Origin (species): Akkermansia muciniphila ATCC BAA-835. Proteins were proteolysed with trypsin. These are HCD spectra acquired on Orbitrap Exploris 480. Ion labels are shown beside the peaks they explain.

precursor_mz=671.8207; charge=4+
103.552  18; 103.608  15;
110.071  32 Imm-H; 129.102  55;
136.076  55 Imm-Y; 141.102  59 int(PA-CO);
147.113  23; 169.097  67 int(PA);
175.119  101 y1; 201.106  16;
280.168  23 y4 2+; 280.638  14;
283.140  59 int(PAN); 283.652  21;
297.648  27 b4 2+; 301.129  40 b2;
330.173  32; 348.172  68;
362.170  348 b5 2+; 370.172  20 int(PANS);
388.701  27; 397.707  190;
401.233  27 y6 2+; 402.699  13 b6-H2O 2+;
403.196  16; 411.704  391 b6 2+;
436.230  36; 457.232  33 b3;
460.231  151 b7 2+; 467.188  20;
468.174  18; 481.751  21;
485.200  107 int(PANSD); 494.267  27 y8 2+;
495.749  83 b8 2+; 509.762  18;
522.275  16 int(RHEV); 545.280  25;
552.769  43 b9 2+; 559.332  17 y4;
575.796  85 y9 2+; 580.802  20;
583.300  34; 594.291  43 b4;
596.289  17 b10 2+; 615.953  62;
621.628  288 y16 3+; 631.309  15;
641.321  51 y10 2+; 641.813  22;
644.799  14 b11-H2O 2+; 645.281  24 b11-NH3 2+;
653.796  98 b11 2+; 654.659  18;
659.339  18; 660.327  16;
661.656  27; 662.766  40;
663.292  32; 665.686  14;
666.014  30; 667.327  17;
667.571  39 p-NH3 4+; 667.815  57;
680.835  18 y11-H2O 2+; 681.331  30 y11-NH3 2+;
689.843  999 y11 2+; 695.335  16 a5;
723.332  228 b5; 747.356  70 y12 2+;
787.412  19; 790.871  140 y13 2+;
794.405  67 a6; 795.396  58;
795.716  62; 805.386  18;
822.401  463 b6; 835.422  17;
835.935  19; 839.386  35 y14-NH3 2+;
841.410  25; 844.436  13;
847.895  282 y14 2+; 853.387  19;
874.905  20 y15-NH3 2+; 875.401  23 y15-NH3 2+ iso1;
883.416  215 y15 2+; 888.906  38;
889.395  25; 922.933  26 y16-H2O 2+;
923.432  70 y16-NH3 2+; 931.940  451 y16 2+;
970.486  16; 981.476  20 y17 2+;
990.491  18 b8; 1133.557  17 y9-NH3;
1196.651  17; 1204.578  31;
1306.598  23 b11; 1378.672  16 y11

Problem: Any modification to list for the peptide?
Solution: None.

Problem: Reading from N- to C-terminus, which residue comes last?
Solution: Arginine (R)

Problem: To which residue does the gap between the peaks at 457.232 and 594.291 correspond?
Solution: Subtraction gives 137.059, which matches the residue mass of histidine (H) (137.059).

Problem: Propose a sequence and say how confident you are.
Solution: YHRHEVPANSDPMYGELELRDR
Confidence: 99%

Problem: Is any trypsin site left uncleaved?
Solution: Count: 2. Location: after R3 and R20.